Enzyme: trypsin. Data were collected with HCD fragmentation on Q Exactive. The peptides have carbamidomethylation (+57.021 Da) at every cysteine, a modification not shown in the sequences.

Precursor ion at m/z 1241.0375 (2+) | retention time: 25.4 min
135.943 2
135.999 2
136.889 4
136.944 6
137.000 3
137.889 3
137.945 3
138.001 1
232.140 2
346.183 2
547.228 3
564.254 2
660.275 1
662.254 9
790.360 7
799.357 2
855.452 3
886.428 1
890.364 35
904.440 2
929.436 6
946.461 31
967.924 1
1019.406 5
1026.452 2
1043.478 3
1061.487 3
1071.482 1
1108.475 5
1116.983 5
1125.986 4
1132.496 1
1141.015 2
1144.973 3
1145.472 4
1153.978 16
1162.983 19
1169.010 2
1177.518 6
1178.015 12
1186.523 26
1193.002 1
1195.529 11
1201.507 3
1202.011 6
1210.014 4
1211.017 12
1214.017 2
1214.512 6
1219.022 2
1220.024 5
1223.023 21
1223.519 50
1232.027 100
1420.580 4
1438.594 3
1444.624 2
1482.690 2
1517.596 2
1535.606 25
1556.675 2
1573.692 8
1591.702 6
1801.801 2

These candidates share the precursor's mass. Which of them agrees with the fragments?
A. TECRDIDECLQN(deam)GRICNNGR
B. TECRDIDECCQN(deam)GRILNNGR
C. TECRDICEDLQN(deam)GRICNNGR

Select A (TECRDIDECLQN(deam)GRICNNGR). How many b and y ions does each candidate match? 14 for A, 10 for B and 11 for C.

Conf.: 98%
Annotation: [(232.140, "y2"), (346.183, "y3"), (547.228, "b4"), (662.254, "b5"), (890.364, "b7"), (929.436, "y8-NH3"), (946.461, "y8"), (967.924, "y16++"), (1019.406, "b8"), (1061.487, "y9"), (1116.983, "y18-H2O++"), (1125.986, "y18++"), (1144.973, "b19-H2O++"), (1145.472, "b19-NH3++"), (1153.978, "b19++"), (1232.027, "p-H2O++"), (1420.580, "b11"), (1517.596, "b12-H2O"), (1535.606, "b12"), (1573.692, "y13-H2O"), (1591.702, "y13"), (1801.801, "y15-H2O")]